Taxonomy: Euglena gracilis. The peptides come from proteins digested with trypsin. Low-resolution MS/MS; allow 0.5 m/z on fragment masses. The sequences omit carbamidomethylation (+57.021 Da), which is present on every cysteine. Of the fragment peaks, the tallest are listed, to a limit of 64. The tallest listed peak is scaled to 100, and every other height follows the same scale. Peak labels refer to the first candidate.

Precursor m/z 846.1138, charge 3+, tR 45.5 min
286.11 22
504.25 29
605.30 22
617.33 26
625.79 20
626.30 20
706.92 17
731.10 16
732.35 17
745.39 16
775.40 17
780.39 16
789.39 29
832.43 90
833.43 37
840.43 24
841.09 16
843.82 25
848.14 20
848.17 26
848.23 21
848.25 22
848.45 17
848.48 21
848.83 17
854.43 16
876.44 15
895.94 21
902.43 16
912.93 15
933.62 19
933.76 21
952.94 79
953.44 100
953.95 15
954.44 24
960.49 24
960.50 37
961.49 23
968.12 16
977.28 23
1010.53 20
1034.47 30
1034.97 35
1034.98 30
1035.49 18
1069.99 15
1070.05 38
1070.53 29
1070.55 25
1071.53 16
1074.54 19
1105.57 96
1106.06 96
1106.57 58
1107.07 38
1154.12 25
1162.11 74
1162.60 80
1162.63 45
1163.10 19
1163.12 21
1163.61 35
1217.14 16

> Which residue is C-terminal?
It is arginine (R).

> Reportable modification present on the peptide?
No reportable modification.

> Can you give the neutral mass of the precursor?
Applying (m/z − 1.00728) × 3 yields 2535.320 Da.

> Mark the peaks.
  504.25 y4
  617.33 y5
  745.39 y6
  832.43 y7
  960.50 y8
  1070.05 y19²⁺
  1105.57 y20²⁺
  1162.60 y21²⁺
  775.40 y21³⁺
  732.35 b14²⁺
  789.39 b15²⁺
  1074.54 b20²⁺
  840.43 parent-H2O³⁺
  833.43 y7 iso1
  961.49 y8 iso1

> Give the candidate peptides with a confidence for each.
NVIACAILHAQGSQLQSQIDTIR (confidence 99%)

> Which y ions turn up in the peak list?
y4, y5, y6, y7, y8, y19, y20 and y21.